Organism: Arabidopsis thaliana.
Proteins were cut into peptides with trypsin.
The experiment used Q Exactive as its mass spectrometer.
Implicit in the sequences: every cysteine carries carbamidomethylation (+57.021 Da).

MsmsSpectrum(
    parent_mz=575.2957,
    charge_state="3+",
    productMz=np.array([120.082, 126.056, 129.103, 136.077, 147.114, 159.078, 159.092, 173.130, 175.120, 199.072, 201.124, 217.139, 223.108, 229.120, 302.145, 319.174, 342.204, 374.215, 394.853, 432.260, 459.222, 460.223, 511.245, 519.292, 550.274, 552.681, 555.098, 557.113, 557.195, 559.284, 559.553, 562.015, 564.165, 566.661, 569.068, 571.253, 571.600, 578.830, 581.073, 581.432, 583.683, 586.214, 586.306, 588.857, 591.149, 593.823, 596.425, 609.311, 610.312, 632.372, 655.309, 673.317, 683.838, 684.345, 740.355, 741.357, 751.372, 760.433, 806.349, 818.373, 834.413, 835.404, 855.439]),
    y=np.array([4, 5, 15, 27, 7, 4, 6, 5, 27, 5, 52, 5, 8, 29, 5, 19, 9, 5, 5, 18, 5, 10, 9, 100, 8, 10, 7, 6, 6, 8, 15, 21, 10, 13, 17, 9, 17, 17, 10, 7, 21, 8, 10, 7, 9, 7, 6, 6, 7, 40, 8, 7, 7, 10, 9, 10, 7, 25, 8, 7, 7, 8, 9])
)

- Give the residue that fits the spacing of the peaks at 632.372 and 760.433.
  The gap is 128.061, which matches glutamine (Q), residue mass 128.059.

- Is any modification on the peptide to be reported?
  The answer is no.

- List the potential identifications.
  1) ESVDKNYQQISLSGR [very high, 99%]

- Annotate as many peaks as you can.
  175.12 y1+
319.17 y3+
432.26 y4+
519.29 y5+
632.37 y6+
760.43 y7+
673.32 b6+
302.15 y3-NH3+
199.07 b2-H2O+
655.31 b6-H2O+
818.37 b7-H2O+
136.08 immonium Y

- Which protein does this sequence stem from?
  Uncharacterized oxidoreductase At4g09670 (At4g09670, Q9SZ83), residues 348 to 362; the same sequence is also encoded elsewhere (other genes: 1).